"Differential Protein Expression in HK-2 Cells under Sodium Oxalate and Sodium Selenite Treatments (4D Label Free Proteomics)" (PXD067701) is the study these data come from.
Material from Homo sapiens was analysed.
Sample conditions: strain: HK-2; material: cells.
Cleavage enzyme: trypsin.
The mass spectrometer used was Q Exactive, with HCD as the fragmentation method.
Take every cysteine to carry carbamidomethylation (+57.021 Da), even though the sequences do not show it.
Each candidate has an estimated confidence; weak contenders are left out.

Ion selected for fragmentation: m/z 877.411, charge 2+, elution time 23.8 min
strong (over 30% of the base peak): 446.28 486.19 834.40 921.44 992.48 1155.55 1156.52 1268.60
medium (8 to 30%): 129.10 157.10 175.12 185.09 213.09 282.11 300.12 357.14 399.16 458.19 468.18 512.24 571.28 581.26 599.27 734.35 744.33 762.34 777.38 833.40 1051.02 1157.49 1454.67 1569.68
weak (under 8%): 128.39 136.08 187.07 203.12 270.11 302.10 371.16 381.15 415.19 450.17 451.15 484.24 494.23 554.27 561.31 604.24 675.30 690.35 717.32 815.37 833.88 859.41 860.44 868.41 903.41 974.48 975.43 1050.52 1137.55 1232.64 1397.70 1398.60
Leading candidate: SPDGELYASGSEDGTLR, probability 99%
Elemental formula: C72H112N20O31
Monoisotopic mass: 1752.7802 Da
Cleavages seen: 13 of 16
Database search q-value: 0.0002
Protein's organism: Homo sapiens
Precursor neutral mass: 1752.807 Da
Residues the ladder does not order: D3-G4, G14-L16
Ions assigned:
y1 175.12
y4 446.28
y5 561.31
y6 690.35
y7 777.38
y8 834.40
y9 921.44
y10 992.48
y11 1155.55
y16^2 833.88
b2 185.09
b4 357.14
b5 486.19
b6 599.27
b7 762.34
y10-H2O 974.48
b3-H2O 282.11
b5-H2O 468.18
b6-H2O 581.26
b7-H2O 744.33
b8-H2O 815.37
a2 157.10
a5 458.19
a6 571.28
a7 734.35
parent-H2O^2 868.41
int GE 187.07
int PD 213.09
int PDG 270.11
int DGE 302.10
int PDGE 399.16
int PDGEL 512.24
imm Y 136.08